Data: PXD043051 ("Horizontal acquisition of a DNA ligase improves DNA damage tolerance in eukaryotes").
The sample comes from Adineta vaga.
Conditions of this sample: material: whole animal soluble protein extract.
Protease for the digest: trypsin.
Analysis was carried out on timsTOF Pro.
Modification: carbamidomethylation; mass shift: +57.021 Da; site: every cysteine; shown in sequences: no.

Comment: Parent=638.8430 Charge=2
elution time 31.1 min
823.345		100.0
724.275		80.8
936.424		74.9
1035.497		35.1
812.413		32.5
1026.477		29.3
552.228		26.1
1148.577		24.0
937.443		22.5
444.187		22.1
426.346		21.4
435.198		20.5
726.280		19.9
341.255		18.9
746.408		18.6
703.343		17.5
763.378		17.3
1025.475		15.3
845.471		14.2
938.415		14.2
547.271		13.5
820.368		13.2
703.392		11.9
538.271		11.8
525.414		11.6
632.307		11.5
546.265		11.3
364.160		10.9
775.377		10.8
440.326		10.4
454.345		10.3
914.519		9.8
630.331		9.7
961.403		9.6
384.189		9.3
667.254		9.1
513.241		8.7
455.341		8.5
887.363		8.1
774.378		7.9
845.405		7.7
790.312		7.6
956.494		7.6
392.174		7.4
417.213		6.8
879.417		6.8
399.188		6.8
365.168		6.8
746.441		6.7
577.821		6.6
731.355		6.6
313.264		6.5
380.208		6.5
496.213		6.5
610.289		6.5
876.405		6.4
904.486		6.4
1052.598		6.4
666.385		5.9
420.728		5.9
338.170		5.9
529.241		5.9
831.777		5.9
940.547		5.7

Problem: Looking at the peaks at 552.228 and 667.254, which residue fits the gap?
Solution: They sit 115.026 apart, and that matches aspartate (D) (residue mass 115.027).

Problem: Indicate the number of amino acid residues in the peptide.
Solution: Peptide length = 12 residues.

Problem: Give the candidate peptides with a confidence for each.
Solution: KLVIVGDGMCGK
Confidence in the match: 0.99

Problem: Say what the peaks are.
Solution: 313.264 [a3], 341.255 [b3], 552.228 [y5], 630.331 [p-NH3^2+], 667.254 [y6], 724.275 [y7], 823.345 [y8], 936.424 [y9], 1035.497 [y10], 1148.577 [y11]

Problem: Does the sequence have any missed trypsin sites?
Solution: 1, on the C-terminal side of K1.

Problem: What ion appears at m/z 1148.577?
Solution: The ion observed at m/z 1148.577 is y11. It represents the last 11 residues (LVIVGDGMCGK), charge 1+.